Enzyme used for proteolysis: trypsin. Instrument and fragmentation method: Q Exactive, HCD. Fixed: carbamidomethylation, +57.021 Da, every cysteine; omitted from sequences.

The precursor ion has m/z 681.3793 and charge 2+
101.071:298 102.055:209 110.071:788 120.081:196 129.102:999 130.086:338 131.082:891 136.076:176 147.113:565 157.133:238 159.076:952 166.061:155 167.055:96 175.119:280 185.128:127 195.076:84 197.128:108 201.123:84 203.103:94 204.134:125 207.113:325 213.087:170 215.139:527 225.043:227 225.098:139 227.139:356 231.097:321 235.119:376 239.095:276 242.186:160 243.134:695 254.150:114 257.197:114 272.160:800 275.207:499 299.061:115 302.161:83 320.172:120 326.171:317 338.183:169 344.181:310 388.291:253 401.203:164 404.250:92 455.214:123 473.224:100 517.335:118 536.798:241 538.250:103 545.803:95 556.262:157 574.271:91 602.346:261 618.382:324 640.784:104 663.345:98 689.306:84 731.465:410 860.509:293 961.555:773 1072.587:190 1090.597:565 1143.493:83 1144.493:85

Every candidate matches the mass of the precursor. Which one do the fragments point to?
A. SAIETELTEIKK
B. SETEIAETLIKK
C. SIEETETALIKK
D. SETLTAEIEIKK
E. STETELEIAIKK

Answer: A, SAIETELTEIKK. Ion types: b and y; matched: 14 for A, 4 for B, 5 for C, 4 for D and 3 for E.

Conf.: high, 99%
Peaks accounted for:
- 129.102: y(1)-H2O
- 159.076: b(2)
- 131.082: a(2)
- 272.160: b(3)
- 961.555: y(8)
- 243.134: int(IE)
- 147.113: y(1)
- 1090.597: y(9)
- 215.139: int(LT)
- 275.207: y(2)
- 731.465: y(6)
- 130.086: y(1)-NH3
- 618.382: y(5)
- 231.097: int(ET)
- 326.171: int(IET-H2O)
- 344.181: int(IET)
- 860.509: y(7)
- 602.346: y(10)++
- 388.291: y(3)
- 536.798: y(9)-H2O++
- 157.133: int(AI-CO)
- 102.055: imm E
- 1072.587: y(9)-H2O
- 213.087: int(ET-H2O)
- 401.203: b(4)
- 242.186: int(IK)
- 185.128: int(AI)
- 517.335: y(4)
- 254.150: b(3)-H2O
- 257.197: y(2)-H2O
- 197.128: int(LT-H2O)
- 473.224: int(IETE)
- 545.803: y(9)++
- 203.103: int(ET-CO)